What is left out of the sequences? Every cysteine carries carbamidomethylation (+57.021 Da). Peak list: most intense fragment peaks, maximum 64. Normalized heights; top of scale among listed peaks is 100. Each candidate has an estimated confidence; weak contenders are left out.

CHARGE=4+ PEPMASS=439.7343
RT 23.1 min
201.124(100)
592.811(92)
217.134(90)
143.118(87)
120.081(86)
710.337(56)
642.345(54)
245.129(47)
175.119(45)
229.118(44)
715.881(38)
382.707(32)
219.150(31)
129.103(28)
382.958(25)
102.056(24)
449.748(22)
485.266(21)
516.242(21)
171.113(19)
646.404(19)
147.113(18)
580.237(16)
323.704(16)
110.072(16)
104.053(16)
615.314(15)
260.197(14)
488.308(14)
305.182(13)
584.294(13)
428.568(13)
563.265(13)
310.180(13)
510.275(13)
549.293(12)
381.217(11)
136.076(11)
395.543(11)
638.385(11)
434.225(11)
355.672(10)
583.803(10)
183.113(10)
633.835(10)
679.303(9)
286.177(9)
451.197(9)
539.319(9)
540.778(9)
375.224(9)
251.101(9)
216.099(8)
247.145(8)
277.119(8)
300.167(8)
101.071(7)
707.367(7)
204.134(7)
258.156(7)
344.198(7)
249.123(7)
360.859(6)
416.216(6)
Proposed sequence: VEPFVSQAHDTTIRR
Confidence in the match: 99%
Modifications: none; Molecular formula: C76H122N24O24; Mass error: +1.0 ppm; Intensity explained: 65%; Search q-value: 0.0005; From protein: Apolipoprotein Eb (apoeb, A0A1S3N6Y0); Location: 186-200; Precursor neutral mass: 1754.908 Da
Peak annotations: y(1) (175.119) | y(5) (646.404) | y(5)^2 (323.704) | y(6)^2 (381.217) | y(7)^2 (449.748) | y(7)^3 (300.167) | y(8)^2 (485.266) | y(9)^2 (549.293) | y(10)^2 (592.811) | y(10)^3 (395.543) | y(11)^2 (642.345) | y(11)^3 (428.568) | y(12)^2 (715.881) | y(13)^4 (382.707) | b(2) (229.118) | y(9)-NH3^2 (540.778) | y(10)-H2O^2 (583.803) | y(10)-NH3^2 (584.294) | y(11)-NH3^2 (633.835) | y(12)-NH3^2 (707.367) | a(2) (201.124) | int(SQ) (216.099) | int(PF-CO) (217.134) | int(FV-CO) (219.150) | int(PF) (245.129) | int(FV) (247.145) | int(PFV) (344.198) | immonium Q (101.071) | immonium E (102.056) | immonium H (110.072) | immonium F (120.081) | y(13)^4 M+1 (382.958)

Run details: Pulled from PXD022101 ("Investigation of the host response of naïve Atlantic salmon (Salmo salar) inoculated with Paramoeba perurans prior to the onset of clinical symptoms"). The sample was obtained from Salmo salar. Sample conditions: material: blood serum. Digest: trypsin. Note that the data were acquired on Q Exactive with HCD fragmentation.